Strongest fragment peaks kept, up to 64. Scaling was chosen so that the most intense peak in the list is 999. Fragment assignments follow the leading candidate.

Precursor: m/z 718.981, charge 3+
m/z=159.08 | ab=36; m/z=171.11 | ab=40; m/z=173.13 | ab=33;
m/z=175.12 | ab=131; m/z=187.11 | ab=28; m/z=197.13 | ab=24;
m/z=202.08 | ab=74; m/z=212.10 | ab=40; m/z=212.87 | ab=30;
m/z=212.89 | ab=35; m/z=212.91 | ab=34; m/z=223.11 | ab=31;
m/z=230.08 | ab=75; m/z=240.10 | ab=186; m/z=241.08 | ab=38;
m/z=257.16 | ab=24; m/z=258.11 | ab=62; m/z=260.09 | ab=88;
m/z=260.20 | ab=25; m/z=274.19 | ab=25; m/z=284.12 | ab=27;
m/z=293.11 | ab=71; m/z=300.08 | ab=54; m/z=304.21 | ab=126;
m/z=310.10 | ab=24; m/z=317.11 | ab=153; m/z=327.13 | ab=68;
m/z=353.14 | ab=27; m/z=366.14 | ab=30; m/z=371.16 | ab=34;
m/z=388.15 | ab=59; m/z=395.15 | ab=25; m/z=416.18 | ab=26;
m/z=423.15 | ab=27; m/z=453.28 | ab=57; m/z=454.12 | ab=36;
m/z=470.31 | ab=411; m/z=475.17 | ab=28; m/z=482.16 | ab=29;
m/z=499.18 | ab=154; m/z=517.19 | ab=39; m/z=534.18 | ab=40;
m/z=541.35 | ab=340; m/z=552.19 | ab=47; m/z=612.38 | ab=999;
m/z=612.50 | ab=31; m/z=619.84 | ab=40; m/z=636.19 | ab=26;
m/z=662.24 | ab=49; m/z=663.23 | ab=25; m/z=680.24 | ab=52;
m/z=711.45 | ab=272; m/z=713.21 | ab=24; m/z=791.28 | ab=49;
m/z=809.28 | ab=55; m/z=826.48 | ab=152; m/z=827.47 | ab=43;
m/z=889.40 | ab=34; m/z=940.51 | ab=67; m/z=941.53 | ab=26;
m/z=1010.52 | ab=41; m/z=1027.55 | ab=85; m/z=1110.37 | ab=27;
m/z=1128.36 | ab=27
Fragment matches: 175.12 y1 +R; 274.19 y2 +V; 470.31 y4 +PV; 541.35 y5 +A; 612.38 y6 +A; 711.45 y7 +V; 826.48 y8 +D; 940.51 y9 +N; 1027.55 y10 +S; 258.11 b2 +EQ; 517.19 b5 +SGD; 680.24 b6 +Y; 809.28 b7 +E; 1128.36 b10 +C(+58.01)SA; 257.16 y2-NH3; 453.28 y4-NH3; 1010.52 y10-NH3; 240.10 b2-H2O; 241.08 b2-NH3; 327.13 b3-H2O; 499.18 b5-H2O; 662.24 b6-H2O; 791.28 b7-H2O; 1110.37 b10-H2O; 159.08 SA internal; 171.11 VA internal; 197.13 PV internal; 202.08 SN internal; 230.08 ND internal; 260.09 SGD internal; 293.11 YE internal; 317.11 SND internal; 388.15 QSGD internal; 416.18 SNDV internal; 423.15 SGDY internal; 454.12 YEC(+58.01) internal
Potential peptides: {"EQSGDYEC(+58.01)SASNDVAAPVVR": "99%"}
PTMs: carboxymethylation on C8 | Calculated monoisotopic mass: 2153.9171 Da | Explained intensity: 81% | Bond coverage: 13 of 19 | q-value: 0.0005 | Organism: Callithrix jacchus | Measured neutral mass: 2153.921 Da | Stretches of unproven order: E1-Q2, S3-D5, C8-A10, P17-V18

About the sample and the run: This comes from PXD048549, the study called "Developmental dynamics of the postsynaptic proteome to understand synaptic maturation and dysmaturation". Species listed for the study: Callithrix jacchus and Mus musculus. Recorded for this sample: health: normal; time: adult; extract: postsynaptic density fraction. Digested with trypsin. Fragmentation: HCD; instrument: Q Exactive HF-X.